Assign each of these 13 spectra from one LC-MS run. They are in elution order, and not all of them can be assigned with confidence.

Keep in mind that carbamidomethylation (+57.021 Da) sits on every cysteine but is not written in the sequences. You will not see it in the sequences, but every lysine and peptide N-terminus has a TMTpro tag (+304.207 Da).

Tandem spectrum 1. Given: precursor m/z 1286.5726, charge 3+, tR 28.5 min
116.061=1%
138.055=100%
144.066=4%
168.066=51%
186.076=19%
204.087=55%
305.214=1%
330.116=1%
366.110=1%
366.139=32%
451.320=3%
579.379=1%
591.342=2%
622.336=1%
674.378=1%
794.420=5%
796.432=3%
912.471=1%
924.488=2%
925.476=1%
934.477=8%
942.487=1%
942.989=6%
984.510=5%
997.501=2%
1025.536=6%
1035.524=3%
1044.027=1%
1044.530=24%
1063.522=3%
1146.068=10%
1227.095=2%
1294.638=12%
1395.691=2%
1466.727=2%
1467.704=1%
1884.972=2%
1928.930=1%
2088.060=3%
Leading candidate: NATPGDTGAGCQK carrying about 1972 Da of N-glycan of unsettled composition, taking the precursor as the M+1 isotope peak - highly likely
Measured neutral mass: 3856.696 Da
Interpreted peaks: 138.055 [ox HexNAc fragment], 204.087 [ox HexNAc], 168.066 [ox HexNAc-2H2O], 366.139 [ox HexHexNAc], 1044.530 [Y1^2+], 186.076 [ox HexNAc-H2O], 1294.638 [y10], 1146.068 [Y2^2+], 942.989 [Y0^2+], 1025.536 [y7], 144.066 [ox HexNAc fragment], 2088.060 [Y1], 451.320 [y1], 796.432 [y4], 924.488 [y6], 1884.972 [Y0], 1395.691 [y11], 1466.727 [y12], 1227.095 [Y3^2+], 591.342 [b3], 305.214 [tag ion], 579.379 [y2]

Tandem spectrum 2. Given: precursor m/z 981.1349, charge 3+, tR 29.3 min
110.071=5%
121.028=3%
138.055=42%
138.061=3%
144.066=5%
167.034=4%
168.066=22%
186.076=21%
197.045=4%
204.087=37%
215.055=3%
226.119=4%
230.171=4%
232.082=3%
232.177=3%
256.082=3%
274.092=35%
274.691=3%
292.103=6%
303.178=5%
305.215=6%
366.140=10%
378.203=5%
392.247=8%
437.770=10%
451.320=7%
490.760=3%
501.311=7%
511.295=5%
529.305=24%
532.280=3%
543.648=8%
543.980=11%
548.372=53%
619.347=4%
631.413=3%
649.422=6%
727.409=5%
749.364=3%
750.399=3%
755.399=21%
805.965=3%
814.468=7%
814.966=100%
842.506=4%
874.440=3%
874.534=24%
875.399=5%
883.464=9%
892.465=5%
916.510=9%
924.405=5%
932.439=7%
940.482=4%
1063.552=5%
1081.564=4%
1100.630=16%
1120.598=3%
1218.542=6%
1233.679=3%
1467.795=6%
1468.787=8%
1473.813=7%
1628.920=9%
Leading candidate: SHPEPQTPK with O-linked sugar of composition HexNAc2Hex2NeuAc2 (+1312.455 Da); the site is not settled - highly likely
Measured neutral mass: 2940.383 Da
Interpreted peaks: 814.966 [Y0^2+], 548.372 [y2], 138.055 [ox HexNAc fragment], 204.087 [ox HexNAc], 274.092 [ox NeuAc-H2O], 529.305 [b2], 874.534 [y5], 168.066 [ox HexNAc-2H2O], 755.399 [b4], 186.076 [ox HexNAc-H2O], 1100.630 [y7], 543.980 [Y0^3+ 13C], 437.770 [y5^2+], 366.140 [ox HexHexNAc], 916.510 [Y1^2+], 1628.920 [Y0], 543.648 [Y0^3+], 392.247 [b1], 451.320 [y1], 501.311 [a2], 292.103 [ox NeuAc], 305.215 [tag ion], 649.422 [y3], 110.071 [imm(H)], 144.066 [ox HexNAc fragment], 511.295 [b2-18], 378.203 [b4^2+], 727.409 [a4], 1063.552 [b7-18], 1081.564 [b7], 619.347 [y8^2+], 226.119 [internal PQ], 631.413 [y3-18], 490.760 [b6^2+], 274.691 [y2^2+], 532.280 [b7-18^2+]

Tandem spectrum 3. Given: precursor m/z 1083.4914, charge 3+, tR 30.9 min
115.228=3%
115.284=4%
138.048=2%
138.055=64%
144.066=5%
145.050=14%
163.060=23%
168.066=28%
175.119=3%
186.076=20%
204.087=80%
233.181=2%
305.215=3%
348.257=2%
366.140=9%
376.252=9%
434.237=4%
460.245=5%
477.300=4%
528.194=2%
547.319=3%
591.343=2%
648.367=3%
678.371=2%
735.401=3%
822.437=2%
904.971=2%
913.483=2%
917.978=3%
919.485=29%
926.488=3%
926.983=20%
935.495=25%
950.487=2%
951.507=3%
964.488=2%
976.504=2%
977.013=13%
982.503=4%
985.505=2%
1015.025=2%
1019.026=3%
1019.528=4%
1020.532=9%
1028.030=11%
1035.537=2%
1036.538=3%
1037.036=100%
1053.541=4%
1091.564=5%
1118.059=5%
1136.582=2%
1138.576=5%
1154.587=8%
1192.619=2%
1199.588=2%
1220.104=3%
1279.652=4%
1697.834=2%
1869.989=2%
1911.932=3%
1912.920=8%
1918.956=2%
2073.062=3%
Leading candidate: ATN(+1378.48)STATPSSTLGTTR - highly likely
Formula: C122[13C]7H219N23[15N]2O70 | Precursor error: +0.1 ppm | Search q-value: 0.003 | Measured neutral mass: 3247.452 Da
Interpreted peaks: 1037.036 [Y1^2+], 204.087 [ox HexNAc], 138.055 [ox HexNAc fragment], 919.485 [y9], 168.066 [ox HexNAc-2H2O], 935.495 [Y0^2+], 186.076 [ox HexNAc-H2O], 1020.532 [y10], 376.252 [b1], 366.140 [ox HexHexNAc], 144.066 [ox HexNAc fragment], 1091.564 [y11], 1138.576 [Y2^2+], 460.245 [y9^2+], 1279.652 [y13], 434.237 [y4], 477.300 [b2], 2073.062 [Y1], 951.507 [b7], 175.119 [y1], 305.215 [tag ion], 735.401 [y7], 648.367 [y6], 547.319 [y5], 822.437 [y8], 1192.619 [y12], 348.257 [a1], 1869.989 [Y0], 591.343 [b3], 678.371 [b4], 528.194 [ox Hex2HexNAc]

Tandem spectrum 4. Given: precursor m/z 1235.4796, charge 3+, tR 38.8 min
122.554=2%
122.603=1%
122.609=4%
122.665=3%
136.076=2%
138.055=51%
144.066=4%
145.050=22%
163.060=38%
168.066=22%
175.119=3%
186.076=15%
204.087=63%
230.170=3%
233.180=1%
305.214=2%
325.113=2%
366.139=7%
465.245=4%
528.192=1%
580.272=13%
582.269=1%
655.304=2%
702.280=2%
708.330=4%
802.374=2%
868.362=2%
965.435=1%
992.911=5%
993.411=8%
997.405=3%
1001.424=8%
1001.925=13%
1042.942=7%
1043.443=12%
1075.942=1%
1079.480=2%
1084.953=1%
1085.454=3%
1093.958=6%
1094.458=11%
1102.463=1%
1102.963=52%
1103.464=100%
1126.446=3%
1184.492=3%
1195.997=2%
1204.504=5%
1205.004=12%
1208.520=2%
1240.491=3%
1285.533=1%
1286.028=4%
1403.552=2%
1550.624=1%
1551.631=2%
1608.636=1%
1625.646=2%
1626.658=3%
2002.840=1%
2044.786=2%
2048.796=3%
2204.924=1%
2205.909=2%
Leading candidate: CDQCEENYFYN(+1702.58)R - highly likely
Formula: C142[13C]7H227N23[15N]2O79S2 | Precursor error: +1.0 ppm | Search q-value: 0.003 | Measured neutral mass: 3703.417 Da
Interpreted peaks: 1103.464 [Y1^2+ 13C], 204.087 [ox HexNAc], 1102.963 [Y1^2+], 138.055 [ox HexNAc fragment], 168.066 [ox HexNAc-2H2O], 186.076 [ox HexNAc-H2O], 580.272 [b2], 1001.925 [Y0^2+ 13C], 1205.004 [Y2^2+ 13C], 1001.424 [Y0^2+], 366.139 [ox HexHexNAc], 1204.504 [Y2^2+], 144.066 [ox HexNAc fragment], 465.245 [b1], 708.330 [b3], 1286.028 [Y3^2+ 13C], 175.119 [y1], 997.405 [b5], 1126.446 [b6], 1240.491 [b7], 868.362 [b4], 1403.552 [b8], 305.214 [tag ion], 136.076 [imm(Y)], 1551.631 [b9 13C], 2205.909 [Y1 13C], 528.192 [ox Hex2HexNAc], 1550.624 [b9], 1285.533 [Y3^2+], 582.269 [y4-17], 2204.924 [Y1]

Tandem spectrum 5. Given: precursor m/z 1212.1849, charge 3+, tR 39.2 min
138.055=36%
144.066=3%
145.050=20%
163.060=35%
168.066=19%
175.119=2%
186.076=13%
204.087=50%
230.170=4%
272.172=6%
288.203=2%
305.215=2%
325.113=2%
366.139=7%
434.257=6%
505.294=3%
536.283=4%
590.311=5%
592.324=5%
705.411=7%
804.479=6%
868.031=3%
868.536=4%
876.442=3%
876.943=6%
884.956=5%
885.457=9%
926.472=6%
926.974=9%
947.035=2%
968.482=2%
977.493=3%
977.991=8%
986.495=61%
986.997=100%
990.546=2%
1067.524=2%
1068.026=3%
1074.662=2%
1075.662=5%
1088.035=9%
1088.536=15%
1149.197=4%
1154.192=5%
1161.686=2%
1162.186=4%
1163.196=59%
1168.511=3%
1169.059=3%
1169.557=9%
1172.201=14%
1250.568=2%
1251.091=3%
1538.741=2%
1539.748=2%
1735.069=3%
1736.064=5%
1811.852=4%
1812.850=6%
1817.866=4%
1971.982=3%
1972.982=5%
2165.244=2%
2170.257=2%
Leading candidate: EASIVGEN(+1864.63)ETYPR as its M+1 isotope - highly likely
Formula: C140[13C]7H238N20[15N]2O82 | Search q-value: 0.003 | Measured neutral mass: 3633.533 Da (M+1 peak)
Interpreted peaks: 986.997 [Y1^2+ 13C], 986.495 [Y1^2+], 204.087 [ox HexNAc], 138.055 [ox HexNAc fragment], 168.066 [ox HexNAc-2H2O], 1088.536 [Y2^2+ 13C], 186.076 [ox HexNAc-H2O], 885.457 [Y0^2+ 13C], 1169.557 [Y3^2+ 13C], 1088.035 [Y2^2+], 366.139 [ox HexHexNAc], 705.411 [b4], 804.479 [b5], 272.172 [y2], 434.257 [b1], 592.324 [b3], 590.311 [Y0^3+], 884.956 [Y0^2+], 1972.982 [Y1 13C], 536.283 [y4], 144.066 [ox HexNAc fragment], 1971.982 [Y1], 1169.059 [Y3^2+], 505.294 [b2], 305.215 [tag ion], 990.546 [b7], 175.119 [y1]

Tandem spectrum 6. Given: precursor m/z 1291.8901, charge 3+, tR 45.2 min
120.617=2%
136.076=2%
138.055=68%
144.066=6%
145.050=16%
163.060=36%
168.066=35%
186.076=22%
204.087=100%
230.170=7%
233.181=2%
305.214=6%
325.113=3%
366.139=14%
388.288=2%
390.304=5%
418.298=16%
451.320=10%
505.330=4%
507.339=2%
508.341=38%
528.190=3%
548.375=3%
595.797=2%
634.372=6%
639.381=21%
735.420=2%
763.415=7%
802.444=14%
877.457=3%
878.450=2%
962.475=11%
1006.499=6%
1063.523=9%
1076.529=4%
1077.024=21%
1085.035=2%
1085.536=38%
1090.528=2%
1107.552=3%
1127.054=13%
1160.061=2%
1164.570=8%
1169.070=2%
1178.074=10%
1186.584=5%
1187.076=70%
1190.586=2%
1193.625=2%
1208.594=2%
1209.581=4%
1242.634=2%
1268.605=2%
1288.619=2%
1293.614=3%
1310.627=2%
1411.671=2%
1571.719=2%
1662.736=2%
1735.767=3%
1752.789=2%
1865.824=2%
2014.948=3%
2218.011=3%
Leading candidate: ISEEN(+1702.58)ETTCYMGK as its M+1 isotope - highly likely
Formula: C143[13C]14H256N20[15N]4O82S2 | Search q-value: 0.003 | Measured neutral mass: 3872.648 Da (M+1 peak)
Interpreted peaks: 204.087 [ox HexNAc], 1187.076 [Y1^2+], 138.055 [ox HexNAc fragment], 1085.536 [Y0^2+], 508.341 [y2], 168.066 [ox HexNAc-2H2O], 186.076 [ox HexNAc-H2O], 639.381 [y3], 418.298 [b1], 366.139 [ox HexHexNAc], 802.444 [y4], 962.475 [y5], 451.320 [y1], 1063.523 [y6], 1164.570 [y7], 763.415 [b4], 144.066 [ox HexNAc fragment], 1006.499 [b6], 305.214 [tag ion], 634.372 [b3], 390.304 [a1], 505.330 [b2], 1293.614 [y8], 1107.552 [b7], 528.190 [ox Hex2HexNAc], 877.457 [b5], 136.076 [imm(Y)], 1090.528 [b7-17], 1190.586 [b8-18], 1208.594 [b8], 1288.619 [Y2^2+], 735.420 [a4], 1662.736 [b11]

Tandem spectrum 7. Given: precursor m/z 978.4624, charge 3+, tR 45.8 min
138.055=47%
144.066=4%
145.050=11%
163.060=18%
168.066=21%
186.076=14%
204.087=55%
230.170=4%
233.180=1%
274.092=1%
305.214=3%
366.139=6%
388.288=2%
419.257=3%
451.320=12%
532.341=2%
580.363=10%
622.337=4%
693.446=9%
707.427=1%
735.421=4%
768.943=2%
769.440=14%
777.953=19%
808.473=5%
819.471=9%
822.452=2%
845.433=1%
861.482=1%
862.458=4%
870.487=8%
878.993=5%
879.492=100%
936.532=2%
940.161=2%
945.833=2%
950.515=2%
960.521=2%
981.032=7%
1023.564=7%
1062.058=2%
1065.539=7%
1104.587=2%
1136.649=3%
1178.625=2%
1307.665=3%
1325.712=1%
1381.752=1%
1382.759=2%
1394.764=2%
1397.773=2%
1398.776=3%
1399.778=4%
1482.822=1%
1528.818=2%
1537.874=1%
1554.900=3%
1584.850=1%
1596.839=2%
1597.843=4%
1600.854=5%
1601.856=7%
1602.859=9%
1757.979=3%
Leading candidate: N(+1378.48)ISQDLEK - highly likely
Formula: C107[13C]14H203N15[15N]4O62 | Precursor error: -0.5 ppm | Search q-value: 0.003 | Measured neutral mass: 2932.365 Da
Interpreted peaks: 879.492 [Y1^2+], 204.087 [ox HexNAc], 138.055 [ox HexNAc fragment], 168.066 [ox HexNAc-2H2O], 777.953 [Y0^2+], 186.076 [ox HexNAc-H2O], 451.320 [y1], 580.363 [y2], 693.446 [y3], 981.032 [Y2^2+], 1023.564 [y6], 366.139 [ox HexHexNAc], 808.473 [y4], 144.066 [ox HexNAc fragment], 862.458 [b5], 1757.979 [Y1], 1136.649 [y7], 305.214 [tag ion], 1554.900 [Y0], 419.257 [b1], 936.532 [y5], 532.341 [b2], 1062.058 [Y3^2+], 1104.587 [b7], 845.433 [b5-17]

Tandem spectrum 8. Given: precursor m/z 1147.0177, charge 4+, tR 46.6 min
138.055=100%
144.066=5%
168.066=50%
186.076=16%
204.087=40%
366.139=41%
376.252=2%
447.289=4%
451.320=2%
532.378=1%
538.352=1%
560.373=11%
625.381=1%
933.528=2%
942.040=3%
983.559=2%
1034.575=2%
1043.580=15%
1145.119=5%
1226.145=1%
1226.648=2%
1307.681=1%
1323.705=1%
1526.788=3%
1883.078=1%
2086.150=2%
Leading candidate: AAIPSALDTNSSK carrying about 2702 Da of N-glycan of unsettled composition - highly likely
Measured neutral mass: 4584.042 Da
Interpreted peaks: 138.055 [ox HexNAc fragment], 168.066 [ox HexNAc-2H2O], 366.139 [ox HexHexNAc], 204.087 [ox HexNAc], 186.076 [ox HexNAc-H2O], 1043.580 [Y1^2+], 560.373 [b3], 1145.119 [Y2^2+], 144.066 [ox HexNAc fragment], 447.289 [b2], 942.040 [Y0^2+], 1226.648 [y9], 376.252 [b1], 451.320 [y1], 2086.150 [Y1], 538.352 [y2], 532.378 [a3], 1323.705 [y10], 1226.145 [Y3^2+], 625.381 [y3], 1883.078 [Y0]

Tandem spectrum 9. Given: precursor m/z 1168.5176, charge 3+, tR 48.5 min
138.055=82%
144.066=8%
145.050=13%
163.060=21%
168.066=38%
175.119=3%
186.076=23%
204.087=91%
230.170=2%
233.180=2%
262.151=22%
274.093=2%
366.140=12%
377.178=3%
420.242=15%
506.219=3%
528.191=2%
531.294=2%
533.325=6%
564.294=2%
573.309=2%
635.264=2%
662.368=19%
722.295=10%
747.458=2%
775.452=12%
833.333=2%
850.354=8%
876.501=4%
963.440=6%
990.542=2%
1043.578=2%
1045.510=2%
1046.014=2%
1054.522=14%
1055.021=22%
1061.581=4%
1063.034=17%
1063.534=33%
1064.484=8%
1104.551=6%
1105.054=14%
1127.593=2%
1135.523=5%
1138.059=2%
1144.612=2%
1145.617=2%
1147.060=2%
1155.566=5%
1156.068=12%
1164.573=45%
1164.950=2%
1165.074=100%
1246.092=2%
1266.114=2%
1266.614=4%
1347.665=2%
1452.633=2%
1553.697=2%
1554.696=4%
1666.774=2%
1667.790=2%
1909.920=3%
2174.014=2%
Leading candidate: DLEITN(+1378.48)ATLQSEEDSR - highly likely
Formula: C133[13C]7H232N24[15N]2O76 | Precursor error: +1.3 ppm | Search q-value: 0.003 | Measured neutral mass: 3502.531 Da
Interpreted peaks: 1165.074 [Y1^2+ 13C], 204.087 [ox HexNAc], 138.055 [ox HexNAc fragment], 1164.573 [Y1^2+], 168.066 [ox HexNAc-2H2O], 1063.534 [Y0^2+ 13C], 186.076 [ox HexNAc-H2O], 262.151 [y2], 662.368 [b3], 1063.034 [Y0^2+], 420.242 [b1], 775.452 [b4], 366.140 [ox HexHexNAc], 722.295 [y6], 144.066 [ox HexNAc fragment], 850.354 [y7], 1064.484 [y9], 533.325 [b2], 963.440 [y8], 1135.523 [y10], 876.501 [b5], 1266.614 [Y2^2+ 13C], 1061.581 [b7], 175.119 [y1], 506.219 [y4], 377.178 [y3], 990.542 [b6], 528.191 [ox Hex2HexNAc], 833.333 [y7-17], 635.264 [y5], 1043.578 [b7-18], 1266.114 [Y2^2+], 1145.617 [b8-18 13C], 747.458 [a4], 1144.612 [b8-18]

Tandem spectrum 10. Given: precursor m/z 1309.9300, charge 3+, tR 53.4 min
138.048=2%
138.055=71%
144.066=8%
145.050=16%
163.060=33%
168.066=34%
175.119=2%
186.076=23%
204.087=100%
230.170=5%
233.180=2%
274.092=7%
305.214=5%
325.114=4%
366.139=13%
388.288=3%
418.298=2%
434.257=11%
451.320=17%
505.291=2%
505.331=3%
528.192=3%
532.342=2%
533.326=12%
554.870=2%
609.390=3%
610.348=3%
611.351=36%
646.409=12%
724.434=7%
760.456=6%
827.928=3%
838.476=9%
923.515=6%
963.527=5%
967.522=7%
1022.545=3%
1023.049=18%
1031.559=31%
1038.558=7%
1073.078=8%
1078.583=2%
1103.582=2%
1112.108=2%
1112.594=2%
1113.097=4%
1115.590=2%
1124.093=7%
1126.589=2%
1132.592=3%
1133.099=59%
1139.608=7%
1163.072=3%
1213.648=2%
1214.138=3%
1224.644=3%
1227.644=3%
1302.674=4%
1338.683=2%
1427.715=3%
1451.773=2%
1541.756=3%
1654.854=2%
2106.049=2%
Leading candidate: unidentified
Measured neutral mass: 3926.768 Da

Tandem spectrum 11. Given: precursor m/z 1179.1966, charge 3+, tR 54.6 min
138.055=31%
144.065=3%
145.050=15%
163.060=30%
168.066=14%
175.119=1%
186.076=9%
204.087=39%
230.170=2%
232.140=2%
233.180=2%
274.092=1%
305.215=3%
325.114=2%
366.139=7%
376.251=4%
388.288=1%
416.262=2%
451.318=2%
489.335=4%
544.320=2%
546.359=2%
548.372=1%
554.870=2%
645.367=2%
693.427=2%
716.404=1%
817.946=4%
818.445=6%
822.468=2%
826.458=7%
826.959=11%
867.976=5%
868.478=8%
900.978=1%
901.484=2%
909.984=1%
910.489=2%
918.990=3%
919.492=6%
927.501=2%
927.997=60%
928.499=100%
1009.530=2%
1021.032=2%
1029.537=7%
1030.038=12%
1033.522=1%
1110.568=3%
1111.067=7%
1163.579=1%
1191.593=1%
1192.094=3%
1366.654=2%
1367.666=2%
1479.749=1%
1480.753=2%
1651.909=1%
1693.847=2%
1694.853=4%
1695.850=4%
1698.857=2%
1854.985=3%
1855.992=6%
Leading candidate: ALGFENATQALGR plus an N-glycan near 1882 Da; its composition is open, taking the precursor as the M+2 isotope peak - highly likely
Measured neutral mass: 3534.568 Da
Interpreted peaks: 928.499 [Y1^2+ 13C], 927.997 [Y1^2+], 204.087 [ox HexNAc], 138.055 [ox HexNAc fragment], 168.066 [ox HexNAc-2H2O], 1030.038 [Y2^2+ 13C], 826.959 [Y0^2+ 13C], 186.076 [ox HexNAc-H2O], 1029.537 [Y2^2+], 1111.067 [Y3^2+ 13C], 826.458 [Y0^2+], 366.139 [ox HexHexNAc], 919.492 [b6-17], 1855.992 [Y1 13C], 376.251 [b1], 489.335 [b2], 1854.985 [Y1], 1192.094 [Y4^2+ 13C], 1110.568 [Y3^2+], 144.065 [ox HexNAc fragment], 305.215 [tag ion], 232.140 [y2], 416.262 [y4], 645.367 [y6], 544.320 [y5], 546.359 [b3], 822.468 [b5], 693.427 [b4], 1651.909 [Y0], 175.119 [y1], 1191.593 [Y4^2+], 274.092 [ox NeuAc-H2O], 716.404 [y7], 1163.579 [y11]

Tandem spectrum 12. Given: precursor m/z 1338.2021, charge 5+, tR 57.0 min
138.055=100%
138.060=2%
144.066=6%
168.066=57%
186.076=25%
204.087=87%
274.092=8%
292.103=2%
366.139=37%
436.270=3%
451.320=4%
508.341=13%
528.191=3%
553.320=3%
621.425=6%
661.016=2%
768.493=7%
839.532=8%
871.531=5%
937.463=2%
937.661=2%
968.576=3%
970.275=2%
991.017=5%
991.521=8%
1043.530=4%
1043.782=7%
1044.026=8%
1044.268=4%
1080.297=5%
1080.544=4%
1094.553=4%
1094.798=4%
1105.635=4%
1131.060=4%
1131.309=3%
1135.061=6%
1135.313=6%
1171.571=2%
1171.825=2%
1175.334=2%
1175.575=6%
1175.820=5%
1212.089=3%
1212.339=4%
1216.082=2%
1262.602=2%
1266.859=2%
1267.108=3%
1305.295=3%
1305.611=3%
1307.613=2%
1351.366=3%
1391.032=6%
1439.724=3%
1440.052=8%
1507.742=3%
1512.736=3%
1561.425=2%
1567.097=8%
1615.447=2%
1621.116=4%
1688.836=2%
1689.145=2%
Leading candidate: VVRPDSELGERPPEDNQSFQYDHEAFLGK, glycosylated (about 2718 Da of glycan, composition uncertain), taking the precursor as the M+1 isotope peak - highly likely
Measured neutral mass: 6685.974 Da
Interpreted peaks: 138.055 [ox HexNAc fragment], 204.087 [ox HexNAc], 168.066 [ox HexNAc-2H2O], 366.139 [ox HexHexNAc], 186.076 [ox HexNAc-H2O], 508.341 [y2], 1044.026 [Y1^4+ 13C2], 839.532 [y5], 991.521 [b15^2+ 13C], 1043.782 [Y1^4+ 13C], 768.493 [y4], 621.425 [y3], 144.066 [ox HexNAc fragment], 1175.575 [Y4^4+ 13C], 1391.032 [Y1^3+], 1175.820 [Y4^4+ 13C2], 991.017 [b15^2+], 871.531 [b5], 451.320 [y1], 1105.635 [y7], 1043.530 [Y1^4+], 1044.268 [Y1^4+ 13C3], 436.270 [b5^2+], 1512.736 [Y3^3+], 553.320 [y7^2+], 968.576 [y6], 528.191 [ox Hex2HexNAc], 1175.334 [Y4^4+], 661.016 [b15^3+], 937.463 [y13^2+]

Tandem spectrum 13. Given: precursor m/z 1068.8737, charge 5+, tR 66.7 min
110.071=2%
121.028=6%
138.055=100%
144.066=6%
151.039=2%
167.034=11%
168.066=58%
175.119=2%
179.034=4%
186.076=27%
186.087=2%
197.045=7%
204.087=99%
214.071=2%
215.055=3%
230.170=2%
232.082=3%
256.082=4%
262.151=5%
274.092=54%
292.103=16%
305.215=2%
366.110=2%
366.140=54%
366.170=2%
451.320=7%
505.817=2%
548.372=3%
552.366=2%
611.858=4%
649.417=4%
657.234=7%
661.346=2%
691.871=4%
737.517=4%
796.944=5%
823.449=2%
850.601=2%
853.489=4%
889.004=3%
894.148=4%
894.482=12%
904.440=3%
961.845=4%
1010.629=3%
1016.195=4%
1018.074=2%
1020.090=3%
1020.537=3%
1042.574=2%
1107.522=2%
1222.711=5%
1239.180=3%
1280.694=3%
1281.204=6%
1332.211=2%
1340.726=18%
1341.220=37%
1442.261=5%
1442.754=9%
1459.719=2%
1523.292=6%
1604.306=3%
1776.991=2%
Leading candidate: KLCPDCPLLAPLN(+2861.00)DSR as its M+2 isotope - highly likely
Formula: C204[13C]14H359N33[15N]4O110S2 | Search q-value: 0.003 | Measured neutral mass: 5339.332 Da (M+2 peak)
Interpreted peaks: 138.055 [ox HexNAc fragment], 204.087 [ox HexNAc], 168.066 [ox HexNAc-2H2O], 366.140 [ox HexHexNAc], 274.092 [ox NeuAc-H2O], 1341.220 [Y1^2+ 13C], 186.076 [ox HexNAc-H2O], 1340.726 [Y1^2+], 292.103 [ox NeuAc], 894.482 [Y1^3+ 13C], 1442.754 [Y2^2+ 13C], 657.234 [ox HexHexNAcNeuAc], 144.066 [ox HexNAc fragment], 1523.292 [Y3^2+], 1222.711 [b5], 262.151 [y2], 796.944 [b8^2+], 1442.261 [Y2^2+], 894.148 [Y1^3+], 611.858 [b5^2+], 691.871 [b6^2+], 737.517 [b1], 853.489 [b9^2+], 961.845 [Y2^3+], 889.004 [b10^2+], 1239.180 [Y0^2+], 1604.306 [Y4^2+], 1010.629 [b3], 850.601 [b2], 305.215 [tag ion], 175.119 [y1], 1776.991 [b10], 1042.574 [b13-17^2+], 505.817 [b3^2+]

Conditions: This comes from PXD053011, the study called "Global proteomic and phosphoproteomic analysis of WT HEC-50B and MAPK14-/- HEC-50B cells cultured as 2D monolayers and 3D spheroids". The sample was sourced from Homo sapiens. Recorded for this sample: strain: HEC-50B; material: cells; time: 12 days culture; extract: phosphopeptides (Fe-NTA enrichment); mixed conditions: wild type and MAPK14 knockout, 2D monolayer and 3D spheroid; fraction: 4. The digest was prepared with trypsin. The peptide ions were fragmented by HCD; the mass spectrometer was Orbitrap Exploris 480.